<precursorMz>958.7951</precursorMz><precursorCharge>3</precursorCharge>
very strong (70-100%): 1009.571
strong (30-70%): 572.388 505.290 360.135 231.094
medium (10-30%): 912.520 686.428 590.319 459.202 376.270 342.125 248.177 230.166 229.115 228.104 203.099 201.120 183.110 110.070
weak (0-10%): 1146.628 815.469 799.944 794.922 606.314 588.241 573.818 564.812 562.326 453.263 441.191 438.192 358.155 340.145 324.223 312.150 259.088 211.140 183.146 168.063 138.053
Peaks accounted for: 376.270 [y1+]; 572.388 [y3+]; 686.428 [y4+]; 815.469 [y5+]; 912.520 [y6+]; 1009.571 [y7+]; 505.290 [y7++]; 1146.628 [y8+]; 573.818 [y8++]; 799.944 [y12++]; 231.094 [b2+]; 360.135 [b3+]; 459.202 [b4+]; 588.241 [b5+]; 564.812 [y8-H2O++]; 342.125 [b3-H2O+]; 441.191 [b4-H2O+]; 203.099 [a2+]; 183.146 [PI-CO internal]; 201.120 [EV-CO internal]; 211.140 [PI internal]; 229.115 [EV internal]; 259.088 [EE internal]; 324.223 [PIL internal]; 340.145 [EEV-H2O internal]; 358.155 [EEV internal]; 438.192 [PPEN internal]; 453.263 [PILE internal]; 590.319 [PILEH internal]; 110.070 [immonium H]; 230.166 [intact tag]
Putative peptide: TEEVEVESEEDPILEHPPENPVK[TMT6plex], probability 0.99
Chemical formula: C122[13C]4H197N28[15N]O47
Error: -13.4 ppm
Explained intensity: 88%
Bond coverage: 12 of 22
From protein: Protein IMPACT (Impact, O55091)
Species: Mus musculus
Observed mass: 2873.363 Da
Order taken from the database: T1-E2, V6-D11, P12-E15, P21-V22

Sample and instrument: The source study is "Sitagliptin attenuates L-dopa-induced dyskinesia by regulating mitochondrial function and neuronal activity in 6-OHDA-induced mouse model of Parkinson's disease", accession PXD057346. Organism: Mus musculus. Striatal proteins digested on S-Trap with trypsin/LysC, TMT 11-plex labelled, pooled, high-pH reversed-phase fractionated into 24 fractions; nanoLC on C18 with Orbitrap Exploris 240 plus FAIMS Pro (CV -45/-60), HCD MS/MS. Conditions of this sample: run type: fraction series; material: striatum; mixed conditions: vehicle + L-dopa and sitagliptin + L-dopa; fraction: fraction 07. The protease used was trypsin. Instrument: Orbitrap Exploris 240 (fragmentation by HCD).